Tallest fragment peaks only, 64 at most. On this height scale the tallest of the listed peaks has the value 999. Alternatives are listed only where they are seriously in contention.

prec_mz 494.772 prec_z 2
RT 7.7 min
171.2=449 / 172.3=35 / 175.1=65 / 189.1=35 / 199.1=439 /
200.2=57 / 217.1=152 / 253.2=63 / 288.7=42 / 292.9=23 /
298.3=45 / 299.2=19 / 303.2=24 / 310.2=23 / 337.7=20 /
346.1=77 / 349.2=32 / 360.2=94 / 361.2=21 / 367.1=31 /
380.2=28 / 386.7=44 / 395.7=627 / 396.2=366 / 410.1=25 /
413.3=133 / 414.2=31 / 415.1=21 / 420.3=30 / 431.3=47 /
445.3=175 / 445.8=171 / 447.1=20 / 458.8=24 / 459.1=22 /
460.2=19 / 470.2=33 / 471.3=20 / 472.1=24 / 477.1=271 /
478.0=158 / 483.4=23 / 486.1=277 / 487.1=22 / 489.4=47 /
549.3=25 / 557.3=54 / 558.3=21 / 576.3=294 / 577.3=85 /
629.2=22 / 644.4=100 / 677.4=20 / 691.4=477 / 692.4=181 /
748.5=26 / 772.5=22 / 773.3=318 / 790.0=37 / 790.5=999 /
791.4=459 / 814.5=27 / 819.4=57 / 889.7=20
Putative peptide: VVVDSEGKR
Reliability: 99%
Modifications: none; Formula: C41H73N13O15; Theoretical neutral mass: 987.5349 Da; Share of listed intensity explained: 66%; Backbone bonds with an ion: 8 of 8; Protein's organism: Prymnesium parvum; Observed mass: 987.529 Da
Assigned peaks:
175.1: y(1)
303.2: y(2)
360.2: y(3)
489.4: y(4)
576.3: y(5)
288.7: y(5)^2+
691.4: y(6)
790.5: y(7)
395.7: y(7)^2+
445.3: y(8)^2+
199.1: b(2)
298.3: b(3)
413.3: b(4)
814.5: b(8)
772.5: y(7)-18
171.2: a(2)
486.1: p-18^2+
361.2: y(3) 13C
414.2: b(4) 13C
577.3: y(5) 13C
692.4: y(6) 13C
791.4: y(7) 13C

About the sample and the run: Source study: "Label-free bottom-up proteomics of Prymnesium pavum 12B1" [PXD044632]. This sample is of Prymnesium parvum origin. Sample conditions: strain: 12B1; material: lyophilized cell pellet; extract: tryptic peptides (urea/SDS lysate). Proteins were subjected to digestion with trypsin. Acquired on Orbitrap Fusion with CID. Fragment m/z values are accurate only to about 0.5.